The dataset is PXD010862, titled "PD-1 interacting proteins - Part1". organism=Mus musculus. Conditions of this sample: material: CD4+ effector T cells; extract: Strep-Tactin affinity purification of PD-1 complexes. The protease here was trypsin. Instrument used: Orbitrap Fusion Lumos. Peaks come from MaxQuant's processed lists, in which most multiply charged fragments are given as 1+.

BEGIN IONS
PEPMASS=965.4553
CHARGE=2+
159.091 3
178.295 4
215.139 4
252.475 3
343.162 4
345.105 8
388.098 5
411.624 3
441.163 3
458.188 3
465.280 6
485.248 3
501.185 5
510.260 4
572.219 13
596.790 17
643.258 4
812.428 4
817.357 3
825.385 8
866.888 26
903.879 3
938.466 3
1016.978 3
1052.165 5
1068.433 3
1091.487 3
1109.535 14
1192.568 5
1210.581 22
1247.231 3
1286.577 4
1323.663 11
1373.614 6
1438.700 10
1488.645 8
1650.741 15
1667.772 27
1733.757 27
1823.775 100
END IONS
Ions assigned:
  485.248 y3 +YFR
  812.428 y6 +VEV
  1286.577 y10
  1373.614 y11 +S
  1488.645 y12 +D
  215.139 b2 +LT
  1109.535 y9-NH3
First choice: LTGGIDSC[+57.0215]EGQVEVYFR
Est. probability: 0.90
Elemental formula: C83H128N22O29S | Calculated mass: 1928.8938 Da | Precursor error: +1.1 ppm | Matched intensity: 11% | Bonds covered: 6 of 16 | Taxon: Mus musculus | Neutral mass: 1928.896 Da | Order not fixed by the main ion series: L1-T2, G3-I5, C8-Q11, V12-V14, Y15-R17